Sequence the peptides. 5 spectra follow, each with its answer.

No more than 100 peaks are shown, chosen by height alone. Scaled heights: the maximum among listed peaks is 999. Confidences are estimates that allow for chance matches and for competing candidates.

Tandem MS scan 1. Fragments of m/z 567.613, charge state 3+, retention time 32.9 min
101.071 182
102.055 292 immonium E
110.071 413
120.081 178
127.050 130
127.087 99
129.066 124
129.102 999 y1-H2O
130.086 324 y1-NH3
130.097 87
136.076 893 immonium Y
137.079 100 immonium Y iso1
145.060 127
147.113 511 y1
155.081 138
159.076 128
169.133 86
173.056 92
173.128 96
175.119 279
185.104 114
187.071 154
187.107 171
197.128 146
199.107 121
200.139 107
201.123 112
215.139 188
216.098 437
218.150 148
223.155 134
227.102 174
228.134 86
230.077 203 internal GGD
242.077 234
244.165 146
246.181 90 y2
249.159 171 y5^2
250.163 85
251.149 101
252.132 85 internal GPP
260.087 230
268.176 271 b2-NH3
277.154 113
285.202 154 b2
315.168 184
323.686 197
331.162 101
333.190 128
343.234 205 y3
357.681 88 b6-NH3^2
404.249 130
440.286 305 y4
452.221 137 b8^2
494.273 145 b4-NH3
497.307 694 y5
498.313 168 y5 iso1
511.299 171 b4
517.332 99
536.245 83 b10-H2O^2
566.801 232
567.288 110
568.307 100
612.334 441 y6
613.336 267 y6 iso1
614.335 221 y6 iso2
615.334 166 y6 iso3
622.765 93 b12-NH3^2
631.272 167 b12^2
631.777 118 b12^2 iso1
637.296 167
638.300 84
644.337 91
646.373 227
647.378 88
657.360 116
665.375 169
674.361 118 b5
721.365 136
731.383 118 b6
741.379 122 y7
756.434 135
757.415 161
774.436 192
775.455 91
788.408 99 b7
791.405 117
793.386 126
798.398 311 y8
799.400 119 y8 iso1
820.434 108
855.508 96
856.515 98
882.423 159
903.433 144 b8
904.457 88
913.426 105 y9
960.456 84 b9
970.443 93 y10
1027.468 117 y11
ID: KRPEYGGDGEDGPPVK - almost certain
Bond coverage: 13 of 15
Organism: Drosophila melanogaster
Order not shown by the fragments: K1-R2, P3-E4

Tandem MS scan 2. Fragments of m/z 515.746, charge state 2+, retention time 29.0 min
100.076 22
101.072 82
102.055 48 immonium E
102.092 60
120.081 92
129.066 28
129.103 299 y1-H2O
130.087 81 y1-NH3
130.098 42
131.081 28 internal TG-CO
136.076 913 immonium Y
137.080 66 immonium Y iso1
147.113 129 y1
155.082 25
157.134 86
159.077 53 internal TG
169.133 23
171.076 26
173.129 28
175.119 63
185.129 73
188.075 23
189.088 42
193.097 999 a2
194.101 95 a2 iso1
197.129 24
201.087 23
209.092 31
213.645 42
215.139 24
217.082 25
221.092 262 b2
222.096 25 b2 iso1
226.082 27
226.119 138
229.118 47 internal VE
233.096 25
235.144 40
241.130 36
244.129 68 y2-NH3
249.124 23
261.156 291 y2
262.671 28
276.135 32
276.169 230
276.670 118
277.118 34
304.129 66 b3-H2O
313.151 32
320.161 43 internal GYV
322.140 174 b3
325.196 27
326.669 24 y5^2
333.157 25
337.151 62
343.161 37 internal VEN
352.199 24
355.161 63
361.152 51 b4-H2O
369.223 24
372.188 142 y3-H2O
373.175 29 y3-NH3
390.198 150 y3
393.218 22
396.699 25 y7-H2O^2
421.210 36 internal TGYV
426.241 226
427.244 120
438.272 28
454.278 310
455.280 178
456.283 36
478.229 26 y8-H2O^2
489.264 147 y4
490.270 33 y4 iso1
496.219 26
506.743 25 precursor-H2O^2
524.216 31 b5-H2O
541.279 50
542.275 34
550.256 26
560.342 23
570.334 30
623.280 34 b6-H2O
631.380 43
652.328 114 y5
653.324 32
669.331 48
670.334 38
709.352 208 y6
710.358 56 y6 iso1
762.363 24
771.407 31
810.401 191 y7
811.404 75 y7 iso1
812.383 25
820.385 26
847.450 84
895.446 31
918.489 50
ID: GYTGYVENK - almost certain
Bond coverage: 7 of 8
Order not shown by the fragments: G1-Y2

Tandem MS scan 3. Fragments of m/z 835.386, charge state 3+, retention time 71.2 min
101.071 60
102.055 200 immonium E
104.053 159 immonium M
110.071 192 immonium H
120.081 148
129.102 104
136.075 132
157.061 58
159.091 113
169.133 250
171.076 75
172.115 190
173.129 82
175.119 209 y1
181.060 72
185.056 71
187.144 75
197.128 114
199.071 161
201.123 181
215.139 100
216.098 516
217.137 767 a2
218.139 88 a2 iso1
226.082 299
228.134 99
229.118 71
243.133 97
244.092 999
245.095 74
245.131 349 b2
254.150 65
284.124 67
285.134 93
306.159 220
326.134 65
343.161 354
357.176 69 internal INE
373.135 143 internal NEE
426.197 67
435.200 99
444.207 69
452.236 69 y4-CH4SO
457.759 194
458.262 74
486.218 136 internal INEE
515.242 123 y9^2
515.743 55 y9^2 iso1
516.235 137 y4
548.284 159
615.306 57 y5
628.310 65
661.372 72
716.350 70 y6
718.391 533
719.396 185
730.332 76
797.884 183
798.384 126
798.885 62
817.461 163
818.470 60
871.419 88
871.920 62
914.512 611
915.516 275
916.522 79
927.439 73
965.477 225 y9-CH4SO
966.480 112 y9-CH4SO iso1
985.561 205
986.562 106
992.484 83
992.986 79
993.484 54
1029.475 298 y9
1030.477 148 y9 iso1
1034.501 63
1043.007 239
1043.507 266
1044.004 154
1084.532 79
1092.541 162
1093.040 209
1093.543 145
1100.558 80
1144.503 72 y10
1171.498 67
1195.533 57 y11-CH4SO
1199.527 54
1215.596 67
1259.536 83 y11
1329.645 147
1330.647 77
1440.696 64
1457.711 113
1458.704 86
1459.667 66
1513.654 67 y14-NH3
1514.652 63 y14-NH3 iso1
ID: MIINEELMASLDDPSETVGM[Oxidation]HR - almost certain
Bond coverage: 8 of 21
Organism: Drosophila melanogaster
Order not shown by the fragments: M1-I2, I3-L11, P14-E16, G19-H21

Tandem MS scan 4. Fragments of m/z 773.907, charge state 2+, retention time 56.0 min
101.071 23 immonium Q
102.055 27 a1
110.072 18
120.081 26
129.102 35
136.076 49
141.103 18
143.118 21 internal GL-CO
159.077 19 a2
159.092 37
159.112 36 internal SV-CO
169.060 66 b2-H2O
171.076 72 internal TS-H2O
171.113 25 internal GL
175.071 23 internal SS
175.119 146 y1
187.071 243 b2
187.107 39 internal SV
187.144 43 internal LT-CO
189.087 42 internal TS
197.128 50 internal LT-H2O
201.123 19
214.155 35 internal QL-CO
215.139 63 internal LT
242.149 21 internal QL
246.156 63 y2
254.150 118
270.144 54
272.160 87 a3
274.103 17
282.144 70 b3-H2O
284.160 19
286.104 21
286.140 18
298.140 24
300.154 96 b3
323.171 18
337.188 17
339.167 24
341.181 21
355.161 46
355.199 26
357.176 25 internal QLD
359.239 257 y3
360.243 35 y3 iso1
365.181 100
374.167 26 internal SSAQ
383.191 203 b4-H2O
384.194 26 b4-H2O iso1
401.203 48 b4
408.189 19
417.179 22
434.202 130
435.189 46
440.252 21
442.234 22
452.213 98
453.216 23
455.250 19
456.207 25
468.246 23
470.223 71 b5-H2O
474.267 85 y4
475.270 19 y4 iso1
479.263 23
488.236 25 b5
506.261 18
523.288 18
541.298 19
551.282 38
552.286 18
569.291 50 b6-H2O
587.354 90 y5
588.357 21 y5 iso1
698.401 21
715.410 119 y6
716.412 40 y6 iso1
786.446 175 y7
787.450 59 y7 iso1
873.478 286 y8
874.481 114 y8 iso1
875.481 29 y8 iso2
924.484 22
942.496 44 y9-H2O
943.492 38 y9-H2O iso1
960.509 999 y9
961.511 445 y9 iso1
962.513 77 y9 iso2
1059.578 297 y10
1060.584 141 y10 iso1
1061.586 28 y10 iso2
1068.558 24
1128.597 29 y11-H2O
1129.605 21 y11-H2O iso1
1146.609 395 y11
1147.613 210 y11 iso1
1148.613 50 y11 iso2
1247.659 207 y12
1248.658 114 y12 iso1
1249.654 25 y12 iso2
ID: EGLTSVSSAQLDLAR - almost certain
Bond coverage: 13 of 14
Organism: Drosophila melanogaster
Order not shown by the fragments: E1-G2

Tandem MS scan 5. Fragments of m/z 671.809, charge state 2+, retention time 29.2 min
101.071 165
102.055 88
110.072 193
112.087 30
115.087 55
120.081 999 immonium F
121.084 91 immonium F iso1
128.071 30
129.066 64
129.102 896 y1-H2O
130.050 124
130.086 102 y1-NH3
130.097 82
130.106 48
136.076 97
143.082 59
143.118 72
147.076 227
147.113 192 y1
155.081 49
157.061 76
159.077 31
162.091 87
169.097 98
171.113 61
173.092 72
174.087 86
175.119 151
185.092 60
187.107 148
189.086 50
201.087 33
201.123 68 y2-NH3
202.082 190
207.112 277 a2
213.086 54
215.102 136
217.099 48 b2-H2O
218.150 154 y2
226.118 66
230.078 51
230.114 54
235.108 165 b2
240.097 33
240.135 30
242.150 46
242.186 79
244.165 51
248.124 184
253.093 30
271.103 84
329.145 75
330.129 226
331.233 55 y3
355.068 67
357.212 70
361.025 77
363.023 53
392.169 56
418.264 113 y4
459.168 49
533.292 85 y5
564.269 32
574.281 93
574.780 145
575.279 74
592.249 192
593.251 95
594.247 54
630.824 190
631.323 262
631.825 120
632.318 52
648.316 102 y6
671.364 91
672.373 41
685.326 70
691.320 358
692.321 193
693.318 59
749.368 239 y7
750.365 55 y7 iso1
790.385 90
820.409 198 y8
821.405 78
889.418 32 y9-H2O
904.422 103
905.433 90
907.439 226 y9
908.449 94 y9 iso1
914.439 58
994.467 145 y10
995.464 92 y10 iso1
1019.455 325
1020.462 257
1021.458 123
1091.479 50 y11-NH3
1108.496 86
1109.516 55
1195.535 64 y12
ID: FSNSSATDDSIAK - almost certain
Bond coverage: 12 of 12
Organism: Drosophila melanogaster
Order not shown by the fragments: none

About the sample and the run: The sample was taken from Drosophila melanogaster. Enzymatic digestion was performed using trypsin. MS2 spectra: HCD, acquired on Q Exactive.